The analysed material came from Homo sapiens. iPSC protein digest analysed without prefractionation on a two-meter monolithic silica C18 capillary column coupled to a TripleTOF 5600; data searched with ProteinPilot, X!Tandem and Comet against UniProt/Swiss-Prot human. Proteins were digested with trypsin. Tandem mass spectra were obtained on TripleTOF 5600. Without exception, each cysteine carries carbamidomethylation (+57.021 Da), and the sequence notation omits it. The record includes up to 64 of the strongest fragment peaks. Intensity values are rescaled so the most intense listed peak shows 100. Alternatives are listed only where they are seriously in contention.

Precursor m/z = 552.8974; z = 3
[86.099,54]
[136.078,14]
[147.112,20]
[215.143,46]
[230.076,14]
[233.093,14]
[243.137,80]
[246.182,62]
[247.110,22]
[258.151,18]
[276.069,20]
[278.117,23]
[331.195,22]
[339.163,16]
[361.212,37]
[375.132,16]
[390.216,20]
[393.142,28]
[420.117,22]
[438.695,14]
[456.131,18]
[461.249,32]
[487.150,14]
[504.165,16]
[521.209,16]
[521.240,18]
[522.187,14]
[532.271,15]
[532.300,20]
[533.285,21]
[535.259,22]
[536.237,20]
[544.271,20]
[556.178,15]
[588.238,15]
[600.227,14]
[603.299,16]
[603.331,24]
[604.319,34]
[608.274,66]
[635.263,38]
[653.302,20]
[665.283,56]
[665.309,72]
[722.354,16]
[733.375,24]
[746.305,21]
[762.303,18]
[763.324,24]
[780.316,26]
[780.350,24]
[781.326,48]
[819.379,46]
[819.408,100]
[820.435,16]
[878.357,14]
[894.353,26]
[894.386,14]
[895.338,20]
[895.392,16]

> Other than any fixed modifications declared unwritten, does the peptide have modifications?
Modifications to report: none.

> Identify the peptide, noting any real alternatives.
IEYNDQNDGSCDVK - very strong, 99%

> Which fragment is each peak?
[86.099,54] Imm-L/I
[136.078,14] Imm-Y
[147.112,20] y1
[215.143,46] a2
[230.076,14] unknown
[233.093,14] unknown
[243.137,80] b2
[246.182,62] y2
[247.110,22] unknown
[258.151,18] unknown
[276.069,20] unknown
[278.117,23] unknown
[331.195,22] unknown
[339.163,16] unknown
[361.212,37] y3
[375.132,16] CDV internal
[390.216,20] unknown
[393.142,28] YND internal
[420.117,22] DGSC internal
[438.695,14] unknown
[456.131,18] unknown
[461.249,32] unknown
[487.150,14] unknown
[504.165,16] unknown
[521.209,16] unknown
[521.240,18] y4
[522.187,14] unknown
[532.271,15] unknown
[532.300,20] unknown
[533.285,21] unknown
[535.259,22] unknown
[536.237,20] unknown
[544.271,20] unknown
[556.178,15] unknown
[588.238,15] unknown
[600.227,14] unknown
[603.299,16] unknown
[603.331,24] unknown
[604.319,34] unknown
[608.274,66] y5
[635.263,38] b5
[653.302,20] unknown
[665.283,56] y6
[665.309,72] unknown
[722.354,16] unknown
[733.375,24] unknown
[746.305,21] b6-NH3
[762.303,18] y7-H2O
[763.324,24] b6
[780.316,26] y7
[780.350,24] unknown
[781.326,48] unknown
[819.379,46] unknown
[819.408,100] unknown
[820.435,16] unknown
[878.357,14] unknown
[894.353,26] y8
[894.386,14] unknown
[895.338,20] unknown
[895.392,16] unknown

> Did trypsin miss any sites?
It has none.

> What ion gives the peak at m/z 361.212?
m/z 361.212: y3, the last 3 residues (DVK), charge 1+.

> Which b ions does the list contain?
b2, b5 and b6.